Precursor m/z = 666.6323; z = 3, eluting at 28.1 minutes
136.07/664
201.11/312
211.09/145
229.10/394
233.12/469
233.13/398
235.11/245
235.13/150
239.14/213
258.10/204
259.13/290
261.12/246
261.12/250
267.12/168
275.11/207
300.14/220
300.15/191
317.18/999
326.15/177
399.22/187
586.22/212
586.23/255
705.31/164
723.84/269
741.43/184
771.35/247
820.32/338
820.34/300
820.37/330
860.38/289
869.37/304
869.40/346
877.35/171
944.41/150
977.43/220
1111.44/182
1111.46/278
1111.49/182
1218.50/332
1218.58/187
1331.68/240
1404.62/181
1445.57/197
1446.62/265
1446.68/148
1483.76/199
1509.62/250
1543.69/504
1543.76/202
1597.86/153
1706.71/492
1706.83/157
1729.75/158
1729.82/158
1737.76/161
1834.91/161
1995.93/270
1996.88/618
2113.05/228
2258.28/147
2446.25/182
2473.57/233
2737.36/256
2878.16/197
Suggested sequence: YPPMPAMVPHHGFEDWS (probable, 90%)
Modified residues: none
Molecular formula: C93H124N22O24S2
Theoretical neutral mass: 1996.8600 Da
Error: +7.5 ppm
Backbone bonds with an ion: 3 of 16
Measured neutral mass: 1996.875 Da
Residues the ladder does not order: Y1-P2, P3-V8, P9-H10, H11-S17
Identified fragments: y7 877.35; y9 1111.46; y15 1737.76; y15^2 869.37; b2 261.12; y15-18^2 860.38; b8-18 869.40; a2 233.13; int MPA 300.14; int PHHGFE 705.31; Imm-Y 136.07

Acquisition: The sample is from Homo sapiens. Conditions of this sample: run type: fraction series; strain: IHW09075; material: HLA-homozygous B lymphoblastoid cells; medium: RPMI with 15% fetal bovine serum and sodium pyruvate; extract: HLA-DQ-bound peptides (SPVL3 antibody affinity eluate); fraction: RP-HPLC fraction 23. The analysis was done without digesting the sample with a protease. These spectra were measured on TripleTOF 5600.